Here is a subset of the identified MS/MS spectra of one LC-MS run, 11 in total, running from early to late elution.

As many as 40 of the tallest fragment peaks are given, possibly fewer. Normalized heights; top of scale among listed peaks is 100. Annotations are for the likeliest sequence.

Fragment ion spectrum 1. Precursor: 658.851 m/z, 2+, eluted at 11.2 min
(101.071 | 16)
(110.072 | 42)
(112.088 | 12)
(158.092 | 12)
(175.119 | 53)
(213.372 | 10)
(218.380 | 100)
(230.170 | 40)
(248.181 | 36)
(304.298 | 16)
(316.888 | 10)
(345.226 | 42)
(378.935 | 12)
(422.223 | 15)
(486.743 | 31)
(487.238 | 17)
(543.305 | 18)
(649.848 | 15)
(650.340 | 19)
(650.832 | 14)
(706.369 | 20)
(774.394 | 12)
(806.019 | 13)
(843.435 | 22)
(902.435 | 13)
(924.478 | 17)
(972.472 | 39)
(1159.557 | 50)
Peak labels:
- imm Q, 101.071
- imm H, 110.072
- imm R-NH3, 112.088
- y1-NH3, 158.092
- y1, 175.119
- cleaved tag, 230.170
- y3, 345.226
- b5 2+, 422.223
- b6 2+, 486.743
- b3, 543.305
- parent-H2O 2+, 649.848
- parent-NH3 2+, 650.340
- b4, 706.369
- y6, 774.394
- b5, 843.435
- y7, 902.435
- b6, 972.472
Best candidate: (tmt)-GQQYHEIGR - 99%
Molecular formula: C54[13C]4H90N17[15N]O17 | Matched intensity: 59% | Backbone bonds with an ion: 6 of 8 | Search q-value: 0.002

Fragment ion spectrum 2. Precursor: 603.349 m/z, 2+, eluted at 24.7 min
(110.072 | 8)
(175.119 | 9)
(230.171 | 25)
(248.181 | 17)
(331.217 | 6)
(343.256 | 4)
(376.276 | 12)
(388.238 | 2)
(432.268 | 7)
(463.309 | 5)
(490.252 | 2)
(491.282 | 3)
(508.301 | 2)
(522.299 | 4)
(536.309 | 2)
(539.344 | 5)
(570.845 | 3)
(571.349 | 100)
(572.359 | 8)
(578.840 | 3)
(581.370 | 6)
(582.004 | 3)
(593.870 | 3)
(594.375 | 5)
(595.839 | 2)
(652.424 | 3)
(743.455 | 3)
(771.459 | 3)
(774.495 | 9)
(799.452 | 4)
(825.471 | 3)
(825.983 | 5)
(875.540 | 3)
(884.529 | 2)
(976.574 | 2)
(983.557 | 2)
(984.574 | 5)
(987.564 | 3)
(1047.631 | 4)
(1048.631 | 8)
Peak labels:
- y1, 175.119
- cleaved tag, 230.171
- b1, 343.256
- parent-CH4SO 2+, 571.349
- b5, 771.459
- b6, 884.529
Best candidate: (tmt)-LVQSNLM(ox)R - 90%
Molecular formula: C48[13C]4H93N14[15N]O15S | Matched intensity: 47% | Backbone bonds with an ion: 4 of 7 | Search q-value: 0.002

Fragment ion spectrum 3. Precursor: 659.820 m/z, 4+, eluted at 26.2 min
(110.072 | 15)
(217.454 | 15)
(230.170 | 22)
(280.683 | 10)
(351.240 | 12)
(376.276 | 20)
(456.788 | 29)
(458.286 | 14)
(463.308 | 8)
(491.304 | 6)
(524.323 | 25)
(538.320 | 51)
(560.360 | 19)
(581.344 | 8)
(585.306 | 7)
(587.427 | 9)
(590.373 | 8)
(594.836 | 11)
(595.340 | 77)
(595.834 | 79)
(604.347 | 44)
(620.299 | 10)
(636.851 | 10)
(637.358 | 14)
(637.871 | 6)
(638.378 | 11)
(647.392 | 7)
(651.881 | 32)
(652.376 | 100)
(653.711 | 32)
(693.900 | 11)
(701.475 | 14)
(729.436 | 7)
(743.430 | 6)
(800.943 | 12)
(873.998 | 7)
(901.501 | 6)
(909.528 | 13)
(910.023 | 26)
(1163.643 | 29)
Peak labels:
- imm H, 110.072
- cleaved tag, 230.170
- y3 2+, 280.683
- y1, 376.276
- y2, 463.308
- y3, 560.360
- b9 2+, 585.306
- y4, 647.392
- b5, 729.436
Best candidate: (tmt)-LEAVSHTSDMHC(cam)GYGDSPSK(tmt) - 90%
Molecular formula: C105[13C]8H176N28[15N]2O38S2 | Matched intensity: 14% | Backbone bonds with an ion: 6 of 19 | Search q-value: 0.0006

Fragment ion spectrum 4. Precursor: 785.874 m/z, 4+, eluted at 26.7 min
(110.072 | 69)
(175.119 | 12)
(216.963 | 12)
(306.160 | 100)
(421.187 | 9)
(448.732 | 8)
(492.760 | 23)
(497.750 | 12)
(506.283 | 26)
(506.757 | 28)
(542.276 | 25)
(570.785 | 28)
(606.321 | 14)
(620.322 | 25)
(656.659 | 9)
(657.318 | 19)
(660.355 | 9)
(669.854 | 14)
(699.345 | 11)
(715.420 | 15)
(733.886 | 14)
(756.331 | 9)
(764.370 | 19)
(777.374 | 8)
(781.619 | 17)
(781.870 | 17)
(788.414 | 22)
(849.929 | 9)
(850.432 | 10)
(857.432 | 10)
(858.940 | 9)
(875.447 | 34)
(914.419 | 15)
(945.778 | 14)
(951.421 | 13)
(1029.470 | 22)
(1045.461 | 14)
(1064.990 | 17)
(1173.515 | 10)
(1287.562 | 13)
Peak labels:
- imm H, 110.072
- y1, 175.119
- y2, 306.160
- y3, 421.187
- b7-H2O 2+, 497.750
- b2, 506.283
- b7 2+, 506.757
- b8 2+, 542.276
- b9 2+, 570.785
- b10 2+, 620.322
- b16 3+, 656.659
- y5, 657.318
- b4, 660.355
- b11 2+, 669.854
- b17 3+, 699.345
- b12 2+, 733.886
- y12 2+, 756.331
- parent-NH3 4+, 781.619
- parent-NH3 4+ isotope, 781.870
- b5, 788.414
- b14-H2O 2+, 849.929
- b14-H2O 2+ isotope, 850.432
- b6-H2O, 857.432
- b14 2+, 858.940
- b6, 875.447
- y7, 914.419
- b23 3+, 945.778
- y15 2+, 951.421
- y17 2+, 1029.470
- y8, 1045.461
- y18 2+, 1064.990
- y9, 1173.515
- y10, 1287.562
Best candidate: (tmt)-FEPGQSHAGVVQYSHNQMQEHVDMR - 99%
Molecular formula: C131[13C]4H203N40[15N]O42S2 | Matched intensity: 87% | Backbone bonds with an ion: 20 of 24 | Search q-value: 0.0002

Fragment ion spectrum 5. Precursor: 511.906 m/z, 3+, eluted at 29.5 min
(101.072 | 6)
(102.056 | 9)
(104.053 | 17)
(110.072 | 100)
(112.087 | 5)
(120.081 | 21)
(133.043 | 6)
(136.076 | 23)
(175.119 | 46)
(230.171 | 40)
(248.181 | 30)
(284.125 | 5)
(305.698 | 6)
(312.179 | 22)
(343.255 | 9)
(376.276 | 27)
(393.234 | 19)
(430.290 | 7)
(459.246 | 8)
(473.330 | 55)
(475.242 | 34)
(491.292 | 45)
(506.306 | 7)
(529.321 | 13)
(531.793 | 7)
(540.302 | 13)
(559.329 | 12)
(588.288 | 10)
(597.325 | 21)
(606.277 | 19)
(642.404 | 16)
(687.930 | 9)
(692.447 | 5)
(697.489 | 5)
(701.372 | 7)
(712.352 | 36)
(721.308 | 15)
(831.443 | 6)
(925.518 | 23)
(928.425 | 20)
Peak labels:
- imm M, 104.053
- imm H, 110.072
- imm R-NH3, 112.087
- imm F, 120.081
- imm Y, 136.076
- y1, 175.119
- cleaved tag, 230.171
- y2, 312.179
- b1, 393.234
- y3, 475.242
- b2, 540.302
- b3, 597.325
- y4, 606.277
- b4, 712.352
- y5, 721.308
- b6, 928.425
Best candidate: (tmt)-YFGDTDMYHR - 99%
Molecular formula: C66[13C]4H97N16[15N]O20S | Matched intensity: 58% | Backbone bonds with an ion: 9 of 9 | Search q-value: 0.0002

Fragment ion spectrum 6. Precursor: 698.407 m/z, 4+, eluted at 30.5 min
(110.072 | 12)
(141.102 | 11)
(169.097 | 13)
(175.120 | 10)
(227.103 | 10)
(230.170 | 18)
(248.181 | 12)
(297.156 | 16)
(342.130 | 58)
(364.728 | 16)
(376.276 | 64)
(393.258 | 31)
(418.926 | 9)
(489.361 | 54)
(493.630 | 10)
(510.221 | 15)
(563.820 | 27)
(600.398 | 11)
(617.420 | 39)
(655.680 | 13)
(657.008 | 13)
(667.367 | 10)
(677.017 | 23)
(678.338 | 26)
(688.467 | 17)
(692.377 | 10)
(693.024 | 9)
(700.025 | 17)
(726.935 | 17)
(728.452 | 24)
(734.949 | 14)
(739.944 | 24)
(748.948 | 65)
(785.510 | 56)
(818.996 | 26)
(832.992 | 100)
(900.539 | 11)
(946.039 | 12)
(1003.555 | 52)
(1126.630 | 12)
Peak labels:
- internal PA-CO, 141.102
- internal PA, 169.097
- internal PE, 227.103
- cleaved tag, 230.170
- internal PAQ, 297.156
- internal PED, 342.130
- y1, 376.276
- y5 2+, 393.258
- y2, 489.361
- internal PAPED, 510.221
- y8 2+, 563.820
- y3-NH3, 600.398
- y3, 617.420
- b9-H2O 2+, 739.944
- b9 2+, 748.948
- y5, 785.510
- b11 2+, 832.992
- y6, 900.539
- b13 2+, 946.039
- b14 2+, 1003.555
- y8, 1126.630
Best candidate: (tmt)-K(tmt)REEVTPPTPAPEDPAQLK(tmt) - 90%
Molecular formula: C116[13C]12H211N28[15N]3O37 | Matched intensity: 71% | Backbone bonds with an ion: 7 of 18 | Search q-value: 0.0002

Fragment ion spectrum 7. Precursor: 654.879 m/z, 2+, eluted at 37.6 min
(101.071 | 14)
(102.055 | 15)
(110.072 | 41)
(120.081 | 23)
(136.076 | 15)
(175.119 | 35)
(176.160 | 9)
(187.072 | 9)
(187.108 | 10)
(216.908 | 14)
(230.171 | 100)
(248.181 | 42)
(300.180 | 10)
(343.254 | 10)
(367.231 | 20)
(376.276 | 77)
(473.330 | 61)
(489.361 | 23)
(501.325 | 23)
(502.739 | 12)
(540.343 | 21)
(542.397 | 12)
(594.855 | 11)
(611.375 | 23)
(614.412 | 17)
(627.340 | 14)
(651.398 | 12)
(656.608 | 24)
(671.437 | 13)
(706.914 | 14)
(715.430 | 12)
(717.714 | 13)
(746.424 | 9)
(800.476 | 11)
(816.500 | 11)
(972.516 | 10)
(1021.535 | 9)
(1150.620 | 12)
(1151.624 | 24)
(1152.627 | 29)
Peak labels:
- imm Q, 101.071
- imm F, 120.081
- y1, 175.119
- cleaved tag, 230.171
- b3-H2O, 540.343
- b5, 746.424
- b7, 1021.535
Best candidate: (tmt)-SLQSTFQLR - 90%
Molecular formula: C55[13C]4H98N15[15N]O17 | Matched intensity: 25% | Backbone bonds with an ion: 3 of 8 | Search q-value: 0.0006

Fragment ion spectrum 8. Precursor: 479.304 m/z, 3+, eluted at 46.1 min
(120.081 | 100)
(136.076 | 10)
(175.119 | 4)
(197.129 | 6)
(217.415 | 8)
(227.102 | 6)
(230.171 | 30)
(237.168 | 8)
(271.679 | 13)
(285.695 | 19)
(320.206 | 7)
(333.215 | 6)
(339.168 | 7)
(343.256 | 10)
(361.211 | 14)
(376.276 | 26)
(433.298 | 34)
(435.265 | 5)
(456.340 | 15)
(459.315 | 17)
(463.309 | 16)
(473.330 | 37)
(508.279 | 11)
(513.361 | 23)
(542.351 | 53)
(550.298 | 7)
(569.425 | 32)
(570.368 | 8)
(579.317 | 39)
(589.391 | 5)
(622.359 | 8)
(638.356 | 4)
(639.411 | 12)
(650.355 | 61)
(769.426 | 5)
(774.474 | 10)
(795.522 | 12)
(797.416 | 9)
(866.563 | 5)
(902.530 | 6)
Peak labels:
- imm Y, 136.076
- cleaved tag, 230.171
- b1, 343.256
- y1, 376.276
- b2, 456.340
- y2, 463.309
- b3, 513.361
Best candidate: (tmt)-ILGPLSYSK(tmt) - 90%
Molecular formula: C62[13C]8H116N12[15N]2O17 | Matched intensity: 18% | Backbone bonds with an ion: 5 of 8 | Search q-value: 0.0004

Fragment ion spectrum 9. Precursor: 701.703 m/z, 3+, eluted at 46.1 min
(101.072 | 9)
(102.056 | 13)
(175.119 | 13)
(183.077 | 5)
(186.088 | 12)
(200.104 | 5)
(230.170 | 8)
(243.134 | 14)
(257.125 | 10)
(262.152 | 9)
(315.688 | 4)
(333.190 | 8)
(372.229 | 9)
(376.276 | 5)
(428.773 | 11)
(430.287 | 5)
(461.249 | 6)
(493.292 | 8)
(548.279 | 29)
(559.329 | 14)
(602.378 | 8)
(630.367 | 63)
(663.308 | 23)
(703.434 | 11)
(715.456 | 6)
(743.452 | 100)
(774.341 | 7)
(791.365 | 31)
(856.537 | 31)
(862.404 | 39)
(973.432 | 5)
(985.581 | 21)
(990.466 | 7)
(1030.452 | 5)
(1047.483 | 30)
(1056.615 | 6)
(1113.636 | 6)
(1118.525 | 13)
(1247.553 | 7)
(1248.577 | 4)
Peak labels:
- imm Q, 101.072
- imm E, 102.056
- y1, 175.119
- internal GQ, 186.088
- internal QA, 200.104
- cleaved tag, 230.170
- internal IE, 243.134
- internal AGQ, 257.125
- y2, 262.152
- y3, 333.190
- b2, 430.287
- y4, 461.249
- y5, 548.279
- b3, 559.329
- b4, 630.367
- y6, 663.308
- a5, 715.456
- b5, 743.452
- y7-NH3, 774.341
- y7, 791.365
- b6, 856.537
- y8, 862.404
- y9-NH3, 973.432
- b7, 985.581
- y9, 990.466
- y10-NH3, 1030.452
- y10, 1047.483
- b8, 1056.615
- b9, 1113.636
- y11, 1118.525
- y12, 1247.553
Best candidate: (tmt)-SIEALLEAGQAQDSQASR - 99%
Molecular formula: C84[13C]4H148N25[15N]O33 | Matched intensity: 90% | Backbone bonds with an ion: 16 of 17 | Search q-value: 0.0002

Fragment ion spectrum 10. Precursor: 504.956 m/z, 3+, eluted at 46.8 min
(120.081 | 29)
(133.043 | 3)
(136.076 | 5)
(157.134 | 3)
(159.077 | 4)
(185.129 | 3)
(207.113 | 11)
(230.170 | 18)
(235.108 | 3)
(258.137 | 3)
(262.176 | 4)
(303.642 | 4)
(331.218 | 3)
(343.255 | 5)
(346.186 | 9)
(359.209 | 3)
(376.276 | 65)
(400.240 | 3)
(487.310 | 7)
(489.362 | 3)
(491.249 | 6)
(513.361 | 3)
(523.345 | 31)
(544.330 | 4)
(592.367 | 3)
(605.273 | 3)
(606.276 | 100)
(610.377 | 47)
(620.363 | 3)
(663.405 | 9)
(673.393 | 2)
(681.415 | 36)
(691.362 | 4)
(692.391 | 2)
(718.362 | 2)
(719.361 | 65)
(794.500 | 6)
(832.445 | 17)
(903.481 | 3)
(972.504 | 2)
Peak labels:
- imm F, 120.081
- imm C(cam), 133.043
- internal LA-CO, 157.134
- internal AS, 159.077
- internal LA, 185.129
- internal SF-CO, 207.113
- cleaved tag, 230.170
- internal SF, 235.108
- y2 2+, 262.176
- b1, 331.218
- y1, 376.276
- b2, 491.249
- y2, 523.345
- y3-H2O, 592.367
- b3, 606.276
- y3, 610.377
- y4-H2O, 663.405
- y4, 681.415
- a4, 691.362
- b4, 719.361
- y5, 794.500
- b5, 832.445
- b6, 903.481
- b7-H2O, 972.504
Best candidate: (tmt)-TC(cam)DILASFK(tmt) - 99%
Molecular formula: C62[13C]8H115N13[15N]2O19S | Matched intensity: 89% | Backbone bonds with an ion: 8 of 8 | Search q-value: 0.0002

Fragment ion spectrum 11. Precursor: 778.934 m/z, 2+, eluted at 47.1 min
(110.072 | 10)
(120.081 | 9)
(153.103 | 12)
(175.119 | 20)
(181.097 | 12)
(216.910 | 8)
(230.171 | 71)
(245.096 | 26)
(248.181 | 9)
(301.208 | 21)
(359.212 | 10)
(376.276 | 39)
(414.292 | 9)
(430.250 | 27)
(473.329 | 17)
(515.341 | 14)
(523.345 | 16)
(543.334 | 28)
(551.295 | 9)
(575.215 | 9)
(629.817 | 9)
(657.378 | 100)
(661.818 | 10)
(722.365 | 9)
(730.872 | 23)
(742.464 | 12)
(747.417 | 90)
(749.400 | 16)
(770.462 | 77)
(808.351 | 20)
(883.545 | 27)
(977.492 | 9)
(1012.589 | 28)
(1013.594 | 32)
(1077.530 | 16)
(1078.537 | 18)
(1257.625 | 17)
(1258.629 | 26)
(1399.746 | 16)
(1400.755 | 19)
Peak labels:
- imm F, 120.081
- cleaved tag, 230.171
- b1, 301.208
- y1, 376.276
- y2, 523.345
- b5, 808.351
Best candidate: (tmt)-AMC(cam)TDILFK(tmt) - 90%
Molecular formula: C64[13C]8H119N13[15N]2O18S2 | Matched intensity: 19% | Backbone bonds with an ion: 4 of 8 | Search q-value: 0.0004

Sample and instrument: Sample origin: Rattus norvegicus. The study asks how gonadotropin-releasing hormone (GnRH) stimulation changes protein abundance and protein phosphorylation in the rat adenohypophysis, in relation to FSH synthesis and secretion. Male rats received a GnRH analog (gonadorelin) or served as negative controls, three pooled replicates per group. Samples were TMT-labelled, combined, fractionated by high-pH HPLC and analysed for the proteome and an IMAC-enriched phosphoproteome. The sample: material: adenohypophysis; multiplexed conditions: negative control and GnRH (gonadorelin) treated. The digestion used trypsin. Which instrument and fragmentation? Q Exactive HF and HCD.